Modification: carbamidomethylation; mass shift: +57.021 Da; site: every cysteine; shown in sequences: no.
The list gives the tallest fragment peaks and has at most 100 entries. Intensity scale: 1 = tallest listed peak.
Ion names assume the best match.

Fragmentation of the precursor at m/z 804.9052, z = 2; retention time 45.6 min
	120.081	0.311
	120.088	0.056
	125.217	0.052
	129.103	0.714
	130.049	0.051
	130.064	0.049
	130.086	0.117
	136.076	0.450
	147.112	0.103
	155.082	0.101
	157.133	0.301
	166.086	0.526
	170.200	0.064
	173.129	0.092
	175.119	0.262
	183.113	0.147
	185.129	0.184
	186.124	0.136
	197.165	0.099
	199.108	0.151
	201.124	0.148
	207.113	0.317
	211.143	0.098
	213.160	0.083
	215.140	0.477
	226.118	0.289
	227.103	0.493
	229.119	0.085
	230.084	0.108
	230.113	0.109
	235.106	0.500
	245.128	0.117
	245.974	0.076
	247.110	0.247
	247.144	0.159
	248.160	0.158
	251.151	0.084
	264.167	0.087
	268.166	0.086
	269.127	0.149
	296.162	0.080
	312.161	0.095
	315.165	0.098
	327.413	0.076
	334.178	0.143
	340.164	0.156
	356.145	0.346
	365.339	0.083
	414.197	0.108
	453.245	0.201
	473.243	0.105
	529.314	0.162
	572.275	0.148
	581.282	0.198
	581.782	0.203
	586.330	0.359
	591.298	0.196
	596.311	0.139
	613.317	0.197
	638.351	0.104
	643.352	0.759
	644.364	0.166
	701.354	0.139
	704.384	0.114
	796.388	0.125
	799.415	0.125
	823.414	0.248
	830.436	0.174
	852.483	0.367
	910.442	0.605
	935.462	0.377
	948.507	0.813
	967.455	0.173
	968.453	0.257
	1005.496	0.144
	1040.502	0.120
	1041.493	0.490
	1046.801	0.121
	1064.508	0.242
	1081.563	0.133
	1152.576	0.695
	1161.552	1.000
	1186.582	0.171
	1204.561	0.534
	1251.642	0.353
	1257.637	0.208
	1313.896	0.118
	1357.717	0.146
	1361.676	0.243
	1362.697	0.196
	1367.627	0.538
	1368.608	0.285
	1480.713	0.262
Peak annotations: 175.119 -> y1, 823.414 -> y7, 910.442 -> y8, 1041.493 -> y9, 1204.561 -> y10, 1367.627 -> y11, 1480.713 -> y12, 968.453 -> b8-H2O, 796.388 -> precursor-NH3++, 120.081 -> immonium F, 136.076 -> immonium Y
Top hit: KLYYMSAEFLMGR (prob. 99%)
Modifications: none | Molecular formula: C74H113N17O19S2 | Calculated monoisotopic mass: 1607.7840 Da | Precursor mass error: +7.4 ppm | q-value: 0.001 | Taxon: Anaerostipes caccae | Precursor neutral mass: 1607.796 Da | Residues whose order the peaks leave open: A7-G12

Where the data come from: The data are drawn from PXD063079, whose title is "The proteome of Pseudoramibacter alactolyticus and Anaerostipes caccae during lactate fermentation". Species in the dataset: Anaerostipes caccae and Pseudoramibacter alactolyticus. The sample: material: cells; time: mid-exponential phase. Cleavage enzyme: trypsin. The peptide ions were fragmented by HCD; the mass spectrometer was Q Exactive.